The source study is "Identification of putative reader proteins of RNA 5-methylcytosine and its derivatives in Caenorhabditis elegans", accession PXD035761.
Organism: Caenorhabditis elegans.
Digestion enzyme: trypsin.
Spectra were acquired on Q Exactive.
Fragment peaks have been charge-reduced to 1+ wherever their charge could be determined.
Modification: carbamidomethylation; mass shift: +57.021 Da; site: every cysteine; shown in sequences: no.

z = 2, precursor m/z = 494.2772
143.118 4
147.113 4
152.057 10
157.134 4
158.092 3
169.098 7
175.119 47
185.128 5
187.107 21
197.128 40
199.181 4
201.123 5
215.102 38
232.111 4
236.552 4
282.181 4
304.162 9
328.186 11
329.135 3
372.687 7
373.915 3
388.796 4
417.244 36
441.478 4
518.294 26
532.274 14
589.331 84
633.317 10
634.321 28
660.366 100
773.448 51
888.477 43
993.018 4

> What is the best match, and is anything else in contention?
VDLAATLER (prob. 0.99)

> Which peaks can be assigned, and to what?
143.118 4 unknown
147.113 4 unknown
152.057 10 unknown
157.134 4 internal-LA-CO
158.092 3 y1-NH3
169.098 7 unknown
175.119 47 y1
185.128 5 internal-LA
187.107 21 a2
197.128 40 unknown
199.181 4 unknown
201.123 5 unknown
215.102 38 b2
232.111 4 unknown
236.552 4 unknown
282.181 4 unknown
304.162 9 y2
328.186 11 b3
329.135 3 unknown
372.687 7 unknown
373.915 3 unknown
388.796 4 unknown
417.244 36 y3
441.478 4 unknown
518.294 26 y4
532.274 14 unknown
589.331 84 y5
633.317 10 unknown
634.321 28 unknown
660.366 100 y6
773.448 51 y7
888.477 43 y8
993.018 4 unknown